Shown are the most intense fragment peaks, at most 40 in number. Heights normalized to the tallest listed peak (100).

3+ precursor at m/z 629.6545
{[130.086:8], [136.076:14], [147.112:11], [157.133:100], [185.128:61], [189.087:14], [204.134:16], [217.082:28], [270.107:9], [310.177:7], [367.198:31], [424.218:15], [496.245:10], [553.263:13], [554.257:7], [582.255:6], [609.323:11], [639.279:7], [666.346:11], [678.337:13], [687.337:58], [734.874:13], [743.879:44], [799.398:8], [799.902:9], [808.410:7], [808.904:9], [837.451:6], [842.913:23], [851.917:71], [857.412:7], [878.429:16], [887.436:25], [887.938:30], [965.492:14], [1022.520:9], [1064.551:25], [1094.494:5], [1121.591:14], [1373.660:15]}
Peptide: LASELDH[Carbamidomethyl]VQEVLEGYK
Confidence in the match: tentative, 45%
Not ruled out: LASELDHVQEVLE[Carbamidomethyl]GYK (doubtful, 15%); LASELD[Carbamidomethyl]HVQEVLEGYK (doubtful, 10%); something else (doubtful, 30%)
The peaks do not settle the modification site.
Observed mass: 1885.942 Da
Peak labels for the leading candidate:
  147.11 y1
  310.18 y2
  367.20 y3
  496.25 y4
  609.32 y5
  965.49 y8
  1064.55 y9
  1373.66 y11
  687.34 y11^2
  743.88 y12^2
  851.92 y14^2
  887.44 y15^2
  185.13 b2
  130.09 y1-NH3
  678.34 y11-H2O^2
  734.87 y12-H2O^2
  799.40 y13-H2O^2
  842.91 y14-H2O^2
  878.43 y15-H2O^2
  157.13 a2
  189.09 internal SE-CO
  217.08 internal SE
  136.08 imm(Y)
  799.90 y13-H2O^2+i
  887.94 y15^2+i

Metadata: The origin of the sample is Homo sapiens. Protein digestion was performed with trypsin. Spectra from Q Exactive, fragmentation method HCD.